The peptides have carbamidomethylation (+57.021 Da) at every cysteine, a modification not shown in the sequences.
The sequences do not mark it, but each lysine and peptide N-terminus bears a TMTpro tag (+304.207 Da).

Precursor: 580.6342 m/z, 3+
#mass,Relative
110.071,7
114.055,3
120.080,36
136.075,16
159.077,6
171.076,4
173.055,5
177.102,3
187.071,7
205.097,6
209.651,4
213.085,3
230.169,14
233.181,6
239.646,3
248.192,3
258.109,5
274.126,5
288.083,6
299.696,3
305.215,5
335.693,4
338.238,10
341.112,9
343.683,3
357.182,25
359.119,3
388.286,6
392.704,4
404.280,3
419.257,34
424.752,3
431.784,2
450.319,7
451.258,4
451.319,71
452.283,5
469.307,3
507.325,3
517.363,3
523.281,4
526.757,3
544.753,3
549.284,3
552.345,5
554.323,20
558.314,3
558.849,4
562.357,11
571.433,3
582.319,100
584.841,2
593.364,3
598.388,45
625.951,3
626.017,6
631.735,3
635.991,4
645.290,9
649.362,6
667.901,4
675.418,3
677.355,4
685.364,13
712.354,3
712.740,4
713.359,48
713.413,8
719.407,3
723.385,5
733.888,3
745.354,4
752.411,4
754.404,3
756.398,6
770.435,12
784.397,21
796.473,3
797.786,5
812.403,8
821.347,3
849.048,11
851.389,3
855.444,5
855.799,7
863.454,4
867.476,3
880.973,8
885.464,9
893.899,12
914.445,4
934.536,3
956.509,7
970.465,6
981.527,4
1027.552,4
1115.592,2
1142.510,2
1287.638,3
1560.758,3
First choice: NYMAADGDFK
Confidence: very high
Modified residues: only the fixed ones; Monoisotopic mass: 1738.8846 Da; Error: -2.2 ppm; Share of listed intensity explained: 58%; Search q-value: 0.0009; Protein's organism: Homo sapiens; Observed mass: 1738.881 Da; Order not fixed by the main ion series: none
Interpreted peaks:
120.08 → immonium F
136.08 → immonium Y
159.08 → internal AD-CO
173.06 → internal DG
187.07 → internal AD
258.11 → internal AAD
288.08 → internal DGD
299.70 → y2++
305.22 → intact tag
359.12 → internal ADGD
419.26 → b1
451.32 → y1
554.32 → a2
582.32 → b2
598.39 → y2
685.36 → a3
713.36 → b3
713.41 → y3
756.40 → a4
770.44 → y4
784.40 → b4
885.46 → y5
956.51 → y6
970.47 → b6
1142.51 → b8

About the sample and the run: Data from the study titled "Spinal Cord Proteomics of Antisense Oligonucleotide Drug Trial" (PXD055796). The sample derives from Homo sapiens. Conditions of this sample: run type: fraction series; material: spinal cord tissue; extract: high-pH reversed-phase peptide fraction; fraction: 86. Proteins were subjected to digestion with trypsin. These are HCD spectra acquired on Orbitrap Astral.